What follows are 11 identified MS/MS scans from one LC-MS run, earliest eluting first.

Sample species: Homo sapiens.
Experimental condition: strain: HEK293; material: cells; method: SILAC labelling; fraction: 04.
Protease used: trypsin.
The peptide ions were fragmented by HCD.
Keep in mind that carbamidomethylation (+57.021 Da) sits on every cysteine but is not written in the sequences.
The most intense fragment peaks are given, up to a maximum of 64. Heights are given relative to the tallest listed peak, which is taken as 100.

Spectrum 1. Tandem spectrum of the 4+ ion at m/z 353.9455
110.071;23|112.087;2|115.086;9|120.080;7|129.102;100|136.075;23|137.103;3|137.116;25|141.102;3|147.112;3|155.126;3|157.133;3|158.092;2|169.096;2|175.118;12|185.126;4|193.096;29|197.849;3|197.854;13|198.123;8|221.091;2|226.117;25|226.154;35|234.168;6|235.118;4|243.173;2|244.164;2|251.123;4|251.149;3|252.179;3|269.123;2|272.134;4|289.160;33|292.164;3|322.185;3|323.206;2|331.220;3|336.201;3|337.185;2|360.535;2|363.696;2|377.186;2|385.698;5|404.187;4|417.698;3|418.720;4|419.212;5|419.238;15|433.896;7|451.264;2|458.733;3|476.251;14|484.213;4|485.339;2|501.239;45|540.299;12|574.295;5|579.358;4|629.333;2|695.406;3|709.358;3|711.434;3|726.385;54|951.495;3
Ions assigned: 175.118 y1+ +R, 289.160 y2+ +N, 404.187 y3+ +N[Deamidated], 501.239 y4+ +P, 251.123 y4++, 629.333 y5+ +K, 726.385 y6+ +P, 363.696 y6++, 951.495 y8+ +PQ, 476.251 y8++, 540.299 y9++ +K, 360.535 y9+++, 433.896 y11+++ +GY, 158.092 y1-NH3+, 272.134 y2-NH3+, 484.213 y4-NH3+, 709.358 y6-NH3+, 419.212 y7-NH3++, 323.206 int PKP, 451.264 int KPQP, 112.087 R-NH3 immonium, 136.075 Y immonium
Peptide candidates:
- IGYKPQPKPN[Deamidated]NR (95%)
Observed mass: 1411.753 Da
Stretches of unproven order: G2-Y3, P5-Q6

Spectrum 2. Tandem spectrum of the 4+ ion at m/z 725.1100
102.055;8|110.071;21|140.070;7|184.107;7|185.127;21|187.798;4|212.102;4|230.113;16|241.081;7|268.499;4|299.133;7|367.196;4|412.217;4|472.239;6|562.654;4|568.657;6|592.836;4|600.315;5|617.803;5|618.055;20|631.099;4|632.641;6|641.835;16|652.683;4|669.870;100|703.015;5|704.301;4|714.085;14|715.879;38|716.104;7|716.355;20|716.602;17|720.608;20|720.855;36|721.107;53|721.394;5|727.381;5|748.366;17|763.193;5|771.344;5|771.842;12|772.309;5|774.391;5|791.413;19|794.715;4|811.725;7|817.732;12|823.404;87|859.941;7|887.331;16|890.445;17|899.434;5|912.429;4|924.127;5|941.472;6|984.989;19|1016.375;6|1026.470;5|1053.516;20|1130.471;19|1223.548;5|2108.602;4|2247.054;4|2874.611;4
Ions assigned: 721.394 y7+, 669.870 y12++, 727.381 y13++ +D, 791.413 y14++ +Q, 859.941 y15++ +H, 941.472 y16++ +Y, 984.989 y17++ +S, 1053.516 y18++ +H, 748.366 y19+++ +H, 823.404 y21+++ +PQ, 230.113 b2+ +QT, 212.102 b2-H2O+, 299.133 b3-H2O+, 412.217 b4-H2O+, 774.391 b7-H2O+, 912.429 b8-NH3+, 771.344 b13-H2O++, 771.842 b13-NH3++, 720.608 precursor-H2O++++, 720.855 precursor-NH3++++, 110.071 H immonium, 721.107 precursor-NH3++++ isotope
Peptide candidates:
- QTSIPQHHSYHQDPVHRQPPASPPR (90%)
Observed mass: 2896.411 Da
Stretches of unproven order: Q1-T2, S3-I4, P5-Q6, P14-Q18, P19-R25

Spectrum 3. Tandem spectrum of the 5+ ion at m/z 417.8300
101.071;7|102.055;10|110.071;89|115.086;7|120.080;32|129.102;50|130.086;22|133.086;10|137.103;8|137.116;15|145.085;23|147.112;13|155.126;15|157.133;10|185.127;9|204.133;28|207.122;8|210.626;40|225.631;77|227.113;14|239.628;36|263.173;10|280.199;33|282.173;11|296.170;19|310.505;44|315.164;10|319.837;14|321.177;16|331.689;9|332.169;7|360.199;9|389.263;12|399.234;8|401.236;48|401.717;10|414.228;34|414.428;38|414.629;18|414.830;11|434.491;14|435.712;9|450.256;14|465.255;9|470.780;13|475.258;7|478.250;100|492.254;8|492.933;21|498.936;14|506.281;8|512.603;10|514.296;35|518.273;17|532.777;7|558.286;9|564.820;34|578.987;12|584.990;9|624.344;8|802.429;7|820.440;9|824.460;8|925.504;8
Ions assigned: 147.112 y1+ +K, 204.133 y2+ +G, 558.286 y5+ +PQE, 470.780 y8++ +LRL, 514.296 y9++ +S, 564.820 y10++ +T, 475.258 y13+++ +GTH, 498.936 y14+++ +A, 478.250 b4+, 239.628 b4++, 296.170 b5++ +L, 331.689 b6++ +A, 360.199 b7++ +G, 820.440 b8+ +T, 319.837 b9+++ +H, 584.990 b16+++, 129.102 y1-H2O+, 130.086 y1-NH3+, 315.164 y3-H2O+, 624.344 y11-H2O++, 227.113 b2-NH3+, 802.429 b8-H2O+, 401.717 b8-H2O++, 450.256 a4+, 414.228 precursor-H2O^5, 414.428 precursor-NH3^5, 157.133 int LA-CO, 185.127 int LA, 101.071 Q immonium, 102.055 E immonium, 110.071 H immonium, 414.629 precursor-NH3^5 isotope, 414.830 precursor-NH3^5 2nd isotope
Peptide candidates:
- SRPHLAGTHTSLRLPQEGK (99%)
Observed mass: 2084.114 Da
Stretches of unproven order: S1-H4, L12-L14, P15-Q16

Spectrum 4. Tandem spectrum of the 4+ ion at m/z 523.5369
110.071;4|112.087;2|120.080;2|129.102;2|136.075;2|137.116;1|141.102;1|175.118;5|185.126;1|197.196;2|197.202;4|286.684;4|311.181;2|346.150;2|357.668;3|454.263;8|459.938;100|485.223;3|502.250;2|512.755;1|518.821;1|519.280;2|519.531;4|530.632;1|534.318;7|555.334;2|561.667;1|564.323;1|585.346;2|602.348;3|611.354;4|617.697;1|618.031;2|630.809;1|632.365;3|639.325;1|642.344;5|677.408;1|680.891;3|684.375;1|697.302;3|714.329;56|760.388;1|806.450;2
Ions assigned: 175.118 y1+ +R, 286.684 y4++ +QLR, 534.318 y9++, 459.938 y12+++ +PGR, 530.632 y14+++ +PD, 346.150 b3+ +[Gln->pyro-Glu]-QPH, 502.250 b4+ +R, 714.329 b6+ +PD, 357.668 b6++, 512.755 b9++ +PGR, 639.325 b12++ +PVG, 760.388 b14++ +LE, 555.334 y4-NH3+, 684.375 y5-NH3+, 632.365 y11-NH3++, 680.891 y12-NH3++, 485.223 b4-NH3+, 697.302 b6-NH3+, 630.809 b12-NH3++, 519.280 precursor-NH3++++, 311.181 int PGR, 564.323 int PGRPVG, 110.071 H immonium, 112.087 R-NH3 immonium, 519.531 precursor-NH3++++ isotope
Peptide candidates:
- [Gln->pyro-Glu]-QPHRPDPGRPVGLEQLRR (90%)
Observed mass: 2090.118 Da
Stretches of unproven order: Q1-H3, P5-D6, P7-R9, P10-G12, L13-E14, Q15-R17

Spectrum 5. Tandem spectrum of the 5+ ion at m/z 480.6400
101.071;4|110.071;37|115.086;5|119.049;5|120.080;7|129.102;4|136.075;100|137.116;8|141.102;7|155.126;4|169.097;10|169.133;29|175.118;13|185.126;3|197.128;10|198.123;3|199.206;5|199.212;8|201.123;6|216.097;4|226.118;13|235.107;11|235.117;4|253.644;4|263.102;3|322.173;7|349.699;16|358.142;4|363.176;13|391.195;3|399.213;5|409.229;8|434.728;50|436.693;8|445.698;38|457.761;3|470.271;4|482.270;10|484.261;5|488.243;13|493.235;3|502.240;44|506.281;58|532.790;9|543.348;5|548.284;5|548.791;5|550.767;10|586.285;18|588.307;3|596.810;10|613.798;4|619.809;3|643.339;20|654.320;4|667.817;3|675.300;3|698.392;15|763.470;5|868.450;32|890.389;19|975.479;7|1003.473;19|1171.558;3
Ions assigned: 175.118 y1+ +R, 409.229 y3+ +PH, 506.281 y4+ +P, 253.644 y4++, 643.339 y5+ +H, 322.173 y5++, 868.450 y7+ +PQ, 434.728 y7++, 484.261 y8++ +V, 532.790 y9++ +P, 675.300 b5+, 890.389 b7+ +TN, 445.698 b7++, 1003.473 b8+ +L, 502.240 b8++, 550.767 b9++ +P, 1171.558 b10+ +A, 586.285 b10++, 391.195 b10+++, 667.817 b11++ +Y, 436.693 b7-H2O++, 493.235 b8-H2O++, 975.479 a8+, 141.102 int PA-CO, 169.097 int PA, 169.133 int PV-CO, 197.128 int PV, 198.123 int PQ-CO, 216.097 int TN, 226.118 int PQ, 235.107 int AY, 235.117 int HP, 363.176 int PQH, 101.071 Q immonium, 110.071 H immonium, 136.075 Y immonium
Peptide candidates:
- YRHSMTNLPAYPVPQHPPHR isolated at M+1 (90%)
Observed mass: 2398.164 Da (M+1 peak)
Stretches of unproven order: Y1-M5, T6-N7, P14-Q15, P18-H19

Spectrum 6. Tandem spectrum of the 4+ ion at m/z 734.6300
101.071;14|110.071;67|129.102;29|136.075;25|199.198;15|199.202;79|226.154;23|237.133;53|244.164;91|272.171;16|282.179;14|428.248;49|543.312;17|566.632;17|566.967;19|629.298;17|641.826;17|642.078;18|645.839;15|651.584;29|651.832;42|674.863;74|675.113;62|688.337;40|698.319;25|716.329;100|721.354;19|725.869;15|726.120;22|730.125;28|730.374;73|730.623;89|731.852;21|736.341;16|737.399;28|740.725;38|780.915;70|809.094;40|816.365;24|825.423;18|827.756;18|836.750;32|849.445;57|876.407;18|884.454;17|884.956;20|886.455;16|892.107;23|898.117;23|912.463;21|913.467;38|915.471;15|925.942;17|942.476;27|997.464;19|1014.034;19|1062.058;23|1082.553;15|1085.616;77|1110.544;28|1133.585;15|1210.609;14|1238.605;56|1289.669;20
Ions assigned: 244.164 y2+ +PK, 428.248 y4+ +PS, 1085.616 y10+, 543.312 y10++, 737.399 y14++, 780.915 y15++ +S, 849.445 y16++ +H, 566.632 y16+++, 913.467 y17++ +Q, 1062.058 y20++ +PSL, 740.725 y21+++ +P, 629.298 b5+, 716.329 b6+ +S, 997.464 b9+ +PPS, 1110.544 b10+ +L, 1238.605 b11+ +Q, 688.337 b12++ +H, 731.852 b13++ +S, 876.407 b16++ +MSA, 925.942 b17++ +V, 836.750 b23+++, 898.117 b25+++ +PS, 129.102 y1-H2O+, 226.154 y2-H2O+, 698.319 b6-H2O+, 1082.553 a10+, 1210.609 a11+, 730.125 precursor-H2O++++, 730.374 precursor-NH3++++, 101.071 Q immonium, 110.071 H immonium, 566.967 y16+++ isotope, 730.623 precursor-NH3++++ isotope
Peptide candidates:
- NRETQSPPSLQHSMSAVPGRHPLPSPK (90%)
Observed mass: 2934.491 Da
Stretches of unproven order: N1-Q5, P8-S9, M14-A16, P18-L23, P24-S25, P26-K27

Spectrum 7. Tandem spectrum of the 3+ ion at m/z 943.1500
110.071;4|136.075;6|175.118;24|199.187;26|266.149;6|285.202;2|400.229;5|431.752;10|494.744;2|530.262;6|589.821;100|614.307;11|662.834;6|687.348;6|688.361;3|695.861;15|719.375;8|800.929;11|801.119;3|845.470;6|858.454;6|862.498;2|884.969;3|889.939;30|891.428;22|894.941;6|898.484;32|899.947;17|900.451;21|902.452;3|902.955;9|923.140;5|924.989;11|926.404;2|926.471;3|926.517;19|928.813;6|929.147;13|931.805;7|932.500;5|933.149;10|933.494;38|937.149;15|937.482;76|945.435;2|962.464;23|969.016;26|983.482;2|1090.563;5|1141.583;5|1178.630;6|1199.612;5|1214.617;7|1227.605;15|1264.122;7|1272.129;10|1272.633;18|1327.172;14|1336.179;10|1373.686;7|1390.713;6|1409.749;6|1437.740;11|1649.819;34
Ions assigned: 175.118 y1+ +R, 862.498 y7+, 431.752 y7++, 1178.630 y11+, 589.821 y11++, 1390.713 y13+ +PD, 695.861 y13++, 800.929 y15++ +PL, 884.969 y17++ +PA, 933.494 y18++ +P, 969.016 y19++ +A, 1090.563 y21++ +NE, 1214.617 y23++ +FT, 1272.129 y24++ +D, 900.451 y25+++ +R, 285.202 b2+ +KR, 400.229 b3+ +D, 891.428 b7+, 962.464 b8+ +A, 530.262 b9++ +P, 1227.605 b11+ +PA, 614.307 b11++, 662.834 b12++ +P, 1437.740 b13+ +L, 719.375 b13++, 1649.819 b15+ +PD, 983.482 b19++, 1327.172 b25++, 845.470 y7-NH3+, 932.500 y8-NH3+, 1373.686 y13-NH3+, 687.348 y13-NH3++, 924.989 y18-NH3++, 945.435 b8-NH3+, 1199.612 a11+, 1409.749 a13+, 937.149 precursor-H2O+++, 937.482 precursor-NH3+++, 266.149 int APP, 110.071 H immonium, 1272.633 y24++ isotope
Peptide candidates:
- KRDFTNEAPPAPLPDASASPLSPHRR (90%)
Observed mass: 2826.428 Da
Stretches of unproven order: F4-T5, N6-E7, P10-A11, P14-D15, A16-S19, P20-R25

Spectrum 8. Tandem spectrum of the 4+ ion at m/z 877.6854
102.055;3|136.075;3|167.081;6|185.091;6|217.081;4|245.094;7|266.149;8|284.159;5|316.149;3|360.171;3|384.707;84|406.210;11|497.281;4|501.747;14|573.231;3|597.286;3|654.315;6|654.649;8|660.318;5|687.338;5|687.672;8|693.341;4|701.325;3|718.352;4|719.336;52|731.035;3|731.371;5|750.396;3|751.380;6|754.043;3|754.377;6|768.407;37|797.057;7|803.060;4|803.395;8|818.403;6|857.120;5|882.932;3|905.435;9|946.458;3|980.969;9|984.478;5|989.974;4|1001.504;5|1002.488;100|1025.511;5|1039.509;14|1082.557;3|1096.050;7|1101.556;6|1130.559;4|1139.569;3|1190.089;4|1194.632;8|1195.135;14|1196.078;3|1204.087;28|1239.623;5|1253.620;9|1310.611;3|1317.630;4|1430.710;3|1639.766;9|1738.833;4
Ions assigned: 406.210 y4+, 719.336 y7+ +PTN[Deamidated], 360.171 y7++, 818.403 y8+ +V, 905.435 y9+ +S, 1002.488 y10+ +P, 501.747 y10++, 1101.556 y11+ +V, 1317.630 y13+ +SE, 1430.710 y14+ +L, 768.407 b7+, 384.707 b7++, 497.281 b9++ +PK, 946.458 b18++, 989.974 b19++ +S, 660.318 b19+++, 1039.509 b20++ +V, 693.341 b20+++, 1096.050 b21++ +L, 731.035 b21+++, 1139.569 b22++ +S, 1204.087 b23++ +E, 803.060 b23+++, 1253.620 b24++ +V, 701.325 y7-H2O+, 984.478 y10-H2O+, 750.396 b7-H2O+, 751.380 b7-NH3+, 980.969 b19-H2O++, 1130.559 b22-H2O++, 167.081 int SP-H2O, 185.091 int SP, 217.081 int SE, 266.149 int VPS-H2O, 284.159 int VPS, 316.149 int SEV, 573.231 int PTN[Deamidated]GMA, 597.286 int PSVPTN[Deamidated], 102.055 E immonium, 731.371 b21+++ isotope, 803.395 b23+++ isotope
Peptide candidates:
- RRVSGPDPKPGSNCSPAQSVLSEVPSVPTN[Deamidated]GMAK (90%)
Observed mass: 3506.712 Da
Stretches of unproven order: R1-D7, P8-K9, P10-Q18, P28-N30, G31-K34

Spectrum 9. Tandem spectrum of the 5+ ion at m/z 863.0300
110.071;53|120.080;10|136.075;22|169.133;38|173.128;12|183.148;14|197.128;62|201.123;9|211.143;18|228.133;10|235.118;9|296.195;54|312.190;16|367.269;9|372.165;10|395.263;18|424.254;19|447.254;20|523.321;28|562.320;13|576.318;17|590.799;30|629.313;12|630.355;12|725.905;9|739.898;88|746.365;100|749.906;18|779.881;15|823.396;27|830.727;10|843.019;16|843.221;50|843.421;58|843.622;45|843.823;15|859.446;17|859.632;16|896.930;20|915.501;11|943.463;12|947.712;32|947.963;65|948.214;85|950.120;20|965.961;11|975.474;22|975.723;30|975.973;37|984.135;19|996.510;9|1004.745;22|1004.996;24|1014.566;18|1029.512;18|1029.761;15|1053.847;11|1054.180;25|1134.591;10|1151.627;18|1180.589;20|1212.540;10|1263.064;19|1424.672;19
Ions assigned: 447.254 y4+, 746.365 y7+ +PSD, 859.446 y8+ +I, 996.510 y9+ +H, 1180.589 y11+ +PS, 590.799 y11++, 779.881 y15++, 823.396 y16++ +S, 896.930 y17++ +F, 1212.540 y22++, 1263.064 y23++ +T, 1424.672 y26++ +PLI, 950.120 y26+++, 1053.847 y29+++ +PLT, 843.019 y39^5, 197.128 b2+ +VP, 296.195 b3+ +V, 395.263 b4+ +V, 523.321 b5+ +Q, 915.501 b9+, 1014.566 b10+ +V, 1151.627 b11+ +H, 576.318 b11++, 1134.591 b11-NH3+, 169.133 a2+, 367.269 a4+, 183.148 int PL-CO, 211.143 int PL, 228.133 int VQ, 235.118 int HP, 312.190 int PLT, 372.165 int HFS, 424.254 int PVVQ, 629.313 int PSHAVH, 110.071 H immonium, 120.080 F immonium, 136.075 Y immonium, 843.221 y39^5 isotope, 843.421 y39^5 2nd isotope, 843.622 y39^5 3rd isotope, 1054.180 y29+++ isotope
Peptide candidates:
- VPVVQPSHAVHPLTPLITYSDEHFSPGSHPSHIPSDVNSK isolated at M+1 (90%)
Observed mass: 4310.114 Da (M+1 peak)
Stretches of unproven order: P6-A9, P12-T14, P15-I17, Y19-H23, P26-H29, P30-S31, P34-D36, V37-K40

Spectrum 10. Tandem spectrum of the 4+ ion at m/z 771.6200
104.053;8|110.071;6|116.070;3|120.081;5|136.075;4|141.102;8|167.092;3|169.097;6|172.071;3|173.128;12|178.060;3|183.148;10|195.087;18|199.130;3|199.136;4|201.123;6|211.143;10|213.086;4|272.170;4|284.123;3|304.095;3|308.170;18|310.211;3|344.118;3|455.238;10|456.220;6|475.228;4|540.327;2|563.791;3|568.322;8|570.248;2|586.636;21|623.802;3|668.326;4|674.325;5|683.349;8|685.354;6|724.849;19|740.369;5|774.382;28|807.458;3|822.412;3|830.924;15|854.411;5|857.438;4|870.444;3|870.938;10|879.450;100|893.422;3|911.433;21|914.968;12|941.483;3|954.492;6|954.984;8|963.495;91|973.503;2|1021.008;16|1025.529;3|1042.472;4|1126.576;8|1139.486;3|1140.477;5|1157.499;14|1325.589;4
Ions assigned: 272.170 y2+ +PR, 685.354 y5+ +PCR, 822.412 y6+ +H, 623.802 y9++ +HTW, 674.325 y10++ +T, 724.849 y11++ +T, 774.382 y12++ +V, 830.924 y13++ +L, 879.450 y14++ +P, 586.636 y14+++, 914.968 y15++ +A, 963.495 y16++ +P, 1021.008 y17++ +D, 195.087 b2+ +GH, 308.170 b3+ +I, 455.238 b4+ +F, 568.322 b5+ +L, 683.349 b6+ +D, 740.369 b7+ +G, 854.411 b8+ +N, 911.433 b9+ +G, 456.220 b9++, 1042.472 b10+ +M, 1157.499 b11+ +D, 1325.589 b13+ +PA, 668.326 y5-NH3+, 870.444 y14-H2O++, 870.938 y14-NH3++, 954.492 y16-H2O++, 954.984 y16-NH3++, 893.422 b9-H2O+, 1139.486 b11-H2O+, 1140.477 b11-NH3+, 570.248 b11-H2O++, 167.092 a2+, 540.327 a5+, 141.102 int PA-CO, 169.097 int PA, 172.071 int GN, 173.128 int VT-CO, 183.148 int PL-CO, 201.123 int VT, 211.143 int PL, 213.086 int DP, 284.123 int DPA, 304.095 int GMD, 310.211 int PLV, 344.118 int DGNG, 104.053 M immonium, 110.071 H immonium, 120.081 F immonium
Peptide candidates:
- GHIFLDGNGMDPAPLVTTHTWHPCRPR isolated at M+1 (90%)
Observed mass: 3082.451 Da (M+1 peak)
Stretches of unproven order: G1-H2, H19-W21, P23-R25, P26-R27

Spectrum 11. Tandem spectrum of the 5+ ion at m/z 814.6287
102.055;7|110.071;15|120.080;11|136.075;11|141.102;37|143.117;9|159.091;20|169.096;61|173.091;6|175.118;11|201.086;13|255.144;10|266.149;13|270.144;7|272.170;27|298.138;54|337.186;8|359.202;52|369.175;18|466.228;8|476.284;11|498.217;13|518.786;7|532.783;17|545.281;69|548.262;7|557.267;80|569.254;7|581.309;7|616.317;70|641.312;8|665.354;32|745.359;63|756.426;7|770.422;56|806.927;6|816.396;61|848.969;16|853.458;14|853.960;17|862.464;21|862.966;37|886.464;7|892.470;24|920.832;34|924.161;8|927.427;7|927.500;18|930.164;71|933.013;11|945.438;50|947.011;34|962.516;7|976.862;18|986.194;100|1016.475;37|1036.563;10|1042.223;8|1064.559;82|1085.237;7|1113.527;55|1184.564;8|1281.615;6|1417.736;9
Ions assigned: 175.118 y1+ +R, 272.170 y2+ +P, 359.202 y3+ +S, 545.281 y4+ +W, 616.317 y5+ +A, 745.359 y6+ +E, 816.396 y7+ +A, 945.438 y8+ +E, 1016.475 y9+ +A, 1113.527 y10+ +P, 557.267 y10++, 1184.564 y11+ +A, 1281.615 y12+ +P, 641.312 y12++, 927.500 b8+, 1064.559 b9+ +H, 532.783 b9++, 581.309 b10++ +P, 665.354 b12++ +PA, 770.422 b14++ +PL, 862.464 b16++ +PS, 892.470 b26+++, 930.164 b27+++ +I, 962.516 b28+++ +P, 986.194 b29+++ +A, 1042.223 b31+++ +PA, 1085.237 b32+++ +E, 255.144 y2-NH3+, 927.427 y8-H2O+, 548.262 y10-H2O++, 853.458 b16-H2O++, 1036.563 a9+, 141.102 int PA-CO, 169.096 int PA, 173.091 int TA, 201.086 int AE, 266.149 int PPA, 270.144 int TAP, 298.138 int PAE, 337.186 int PAPA, 369.175 int APAE, 466.228 int PAPAE, 476.284 int PPAPL, 498.217 int PAEAE, 569.254 int PAEAEA, 102.055 E immonium, 110.071 H immonium, 159.091 W immonium, 853.960 b16-H2O++ isotope, 862.966 b16++ isotope
Peptide candidates:
- ARDIITAWHPPAPLPSPGTTAPRPSSIPAPAEAEAWSPR (99%)
Observed mass: 4068.107 Da
Stretches of unproven order: A1-W8, P11-A12, P13-L14, P15-S16, P17-S26